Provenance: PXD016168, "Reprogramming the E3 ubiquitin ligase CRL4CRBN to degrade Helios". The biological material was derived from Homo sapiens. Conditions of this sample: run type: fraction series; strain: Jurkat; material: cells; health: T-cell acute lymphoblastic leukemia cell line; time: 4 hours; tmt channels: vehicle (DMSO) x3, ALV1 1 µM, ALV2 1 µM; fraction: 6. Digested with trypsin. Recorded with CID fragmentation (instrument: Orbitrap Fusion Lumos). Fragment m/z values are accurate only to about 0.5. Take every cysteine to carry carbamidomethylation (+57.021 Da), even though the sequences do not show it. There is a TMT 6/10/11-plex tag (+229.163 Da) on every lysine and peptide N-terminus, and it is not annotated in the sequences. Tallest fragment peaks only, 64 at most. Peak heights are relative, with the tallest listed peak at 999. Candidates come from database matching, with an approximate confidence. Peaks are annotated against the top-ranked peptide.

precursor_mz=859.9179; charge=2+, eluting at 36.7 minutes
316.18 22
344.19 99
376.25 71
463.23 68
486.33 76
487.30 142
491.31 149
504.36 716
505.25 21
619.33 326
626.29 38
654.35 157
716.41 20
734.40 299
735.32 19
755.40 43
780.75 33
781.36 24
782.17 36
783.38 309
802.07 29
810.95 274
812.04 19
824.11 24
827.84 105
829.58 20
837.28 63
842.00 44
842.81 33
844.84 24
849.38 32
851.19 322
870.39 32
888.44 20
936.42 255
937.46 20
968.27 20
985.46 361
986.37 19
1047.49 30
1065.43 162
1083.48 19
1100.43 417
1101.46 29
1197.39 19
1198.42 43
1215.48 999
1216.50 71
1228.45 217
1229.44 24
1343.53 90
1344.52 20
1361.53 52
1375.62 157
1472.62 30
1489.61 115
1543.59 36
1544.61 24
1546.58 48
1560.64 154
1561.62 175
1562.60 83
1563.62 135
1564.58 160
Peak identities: 376.25: y1 +K; 504.36: y2 +Q; 619.33: y3 +D; 734.40: y4 +D; 849.38: y5 +D; 936.42: y6 +S; 1065.43: y7 +E; 1228.45: y8 +Y; 1375.62: y9 +F; 344.19: b1 +N; 491.31: b2 +F; 654.35: b3 +Y; 783.38: b4 +E; 870.39: b5 +S; 985.46: b6 +D; 1100.43: b7 +D; 1215.48: b8 +D; 1343.53: b9 +Q; 486.33: y2-H2O; 487.30: y2-NH3; 716.41: y4-H2O; 1047.49: y7-H2O; 1083.48: b7-NH3; 1197.39: b8-H2O; 1198.42: b8-NH3; 316.18: a1; 463.23: a2; 626.29: a3; 755.40: a4; 851.19: parent-H2O^2; 505.25: y2 13C; 735.32: y4 13C; 937.46: y6 13C; 986.37: b6 13C; 1101.46: b7 13C; 1216.50: b8 13C; 1229.44: y8 13C; 1344.52: b9 13C
Candidate: NFYESDDDQK
Reliability: secure, 99%
Mods: only the fixed ones
Measured neutral mass: 1717.821 Da
Residues whose order the peaks leave open: none